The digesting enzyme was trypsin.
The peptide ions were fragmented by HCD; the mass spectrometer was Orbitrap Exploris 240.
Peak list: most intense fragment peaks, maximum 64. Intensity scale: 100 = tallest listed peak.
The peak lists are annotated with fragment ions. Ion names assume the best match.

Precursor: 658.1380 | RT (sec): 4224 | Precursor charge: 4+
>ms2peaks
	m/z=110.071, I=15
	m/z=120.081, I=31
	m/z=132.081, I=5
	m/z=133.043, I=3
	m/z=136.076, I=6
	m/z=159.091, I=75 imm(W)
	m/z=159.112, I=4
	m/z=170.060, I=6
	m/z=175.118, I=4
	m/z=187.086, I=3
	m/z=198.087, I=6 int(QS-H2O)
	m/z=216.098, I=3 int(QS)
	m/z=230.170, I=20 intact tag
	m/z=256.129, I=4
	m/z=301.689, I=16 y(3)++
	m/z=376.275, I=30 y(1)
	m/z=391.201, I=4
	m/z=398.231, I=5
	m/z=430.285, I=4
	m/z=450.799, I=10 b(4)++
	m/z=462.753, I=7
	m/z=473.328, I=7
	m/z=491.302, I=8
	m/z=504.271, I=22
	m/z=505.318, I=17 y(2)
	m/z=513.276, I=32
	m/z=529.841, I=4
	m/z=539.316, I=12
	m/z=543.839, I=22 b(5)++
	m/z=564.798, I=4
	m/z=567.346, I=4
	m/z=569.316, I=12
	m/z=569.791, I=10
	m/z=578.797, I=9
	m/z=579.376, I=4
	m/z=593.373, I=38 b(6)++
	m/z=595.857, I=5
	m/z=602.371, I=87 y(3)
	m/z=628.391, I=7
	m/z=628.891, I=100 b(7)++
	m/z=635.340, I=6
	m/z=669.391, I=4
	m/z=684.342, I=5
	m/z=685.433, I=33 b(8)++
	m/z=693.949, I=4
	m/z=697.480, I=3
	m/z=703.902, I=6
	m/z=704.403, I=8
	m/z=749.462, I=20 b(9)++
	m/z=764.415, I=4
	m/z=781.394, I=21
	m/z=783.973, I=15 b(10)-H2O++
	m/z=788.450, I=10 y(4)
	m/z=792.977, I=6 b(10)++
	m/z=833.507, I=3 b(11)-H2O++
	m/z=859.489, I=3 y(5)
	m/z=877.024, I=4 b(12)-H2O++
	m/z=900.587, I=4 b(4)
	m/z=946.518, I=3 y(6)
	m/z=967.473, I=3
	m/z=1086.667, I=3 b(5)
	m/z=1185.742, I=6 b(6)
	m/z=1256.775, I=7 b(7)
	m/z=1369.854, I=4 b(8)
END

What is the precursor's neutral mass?
That works out to 2628.523 Da: (m/z − 1.00728) × 4.

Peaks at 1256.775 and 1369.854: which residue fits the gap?
A difference of 113.079 is observed; it matches leucine or isoleucine (L/I), residue mass 113.084.

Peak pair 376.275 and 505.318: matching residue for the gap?
It works out to 129.043, which fits glutamate (E) (residue mass 129.043).

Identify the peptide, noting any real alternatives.
- (+229.16)-K(+229.16)LAEWVAIQSVSAWPEK(+229.16) | 99%

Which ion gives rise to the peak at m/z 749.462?
m/z 749.462: b(9)++, the first 9 residues (KLAEWVAIQ), charge 2+.

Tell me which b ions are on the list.
b4, b5, b6, b7, b8, b9 and b10.

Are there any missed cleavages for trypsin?
The missed-cleavage count is 1, with no cut after K1.

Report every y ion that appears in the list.
y1, y2, y3, y4, y5 and y6.